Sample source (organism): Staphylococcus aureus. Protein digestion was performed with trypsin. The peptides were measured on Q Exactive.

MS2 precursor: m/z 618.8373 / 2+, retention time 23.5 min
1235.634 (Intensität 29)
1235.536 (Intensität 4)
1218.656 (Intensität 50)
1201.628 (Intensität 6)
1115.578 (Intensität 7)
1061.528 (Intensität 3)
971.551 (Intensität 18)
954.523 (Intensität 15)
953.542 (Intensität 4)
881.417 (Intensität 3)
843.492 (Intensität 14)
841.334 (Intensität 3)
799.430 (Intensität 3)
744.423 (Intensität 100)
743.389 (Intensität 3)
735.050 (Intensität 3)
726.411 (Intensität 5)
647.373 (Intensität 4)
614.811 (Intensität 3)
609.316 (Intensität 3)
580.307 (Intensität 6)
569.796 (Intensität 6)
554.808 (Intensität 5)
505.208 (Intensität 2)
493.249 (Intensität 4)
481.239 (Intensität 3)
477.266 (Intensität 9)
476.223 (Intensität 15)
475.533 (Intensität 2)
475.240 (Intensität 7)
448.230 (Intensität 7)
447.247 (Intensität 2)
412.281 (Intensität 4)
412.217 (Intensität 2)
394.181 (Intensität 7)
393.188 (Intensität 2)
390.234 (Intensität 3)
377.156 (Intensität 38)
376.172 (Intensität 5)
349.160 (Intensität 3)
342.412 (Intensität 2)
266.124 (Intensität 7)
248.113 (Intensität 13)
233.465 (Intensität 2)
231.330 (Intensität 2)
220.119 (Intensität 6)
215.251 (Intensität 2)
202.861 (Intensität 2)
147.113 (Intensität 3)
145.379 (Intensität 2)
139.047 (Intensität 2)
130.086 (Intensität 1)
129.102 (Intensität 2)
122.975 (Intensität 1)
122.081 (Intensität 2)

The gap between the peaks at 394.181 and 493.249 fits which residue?
Subtraction gives 99.068, which matches the residue mass of valine (V) (99.068).

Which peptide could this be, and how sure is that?
QHQVPGISGSVK 99%

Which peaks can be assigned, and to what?
744.423 -> y8, 377.156 -> b3-NH3, 971.551 -> y10, 476.223 -> b4-NH3, 954.523 -> y10-NH3, 843.492 -> y9, 248.113 -> b2-H2O, 477.266 -> y5, 266.124 -> b2, 475.240 -> b4-H2O, 394.181 -> b3, 726.411 -> y8-H2O, 554.808 -> y11^2+, 376.172 -> b3-H2O, 493.249 -> b4, 953.542 -> y10-H2O, 647.373 -> y7, 147.113 -> y1, 743.389 -> b7-NH3, 390.234 -> y4, 412.217 -> PGISG internal, 129.102 -> y1-H2O, 130.086 -> y1-NH3

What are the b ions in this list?
b2, b3 and b4.

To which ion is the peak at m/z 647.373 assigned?
The ion at m/z 647.373 is y7, corresponding to the last 7 residues (GISGSVK), charge 1+.

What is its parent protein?
Ribulokinase (araB, P63549), residues 301 to 312.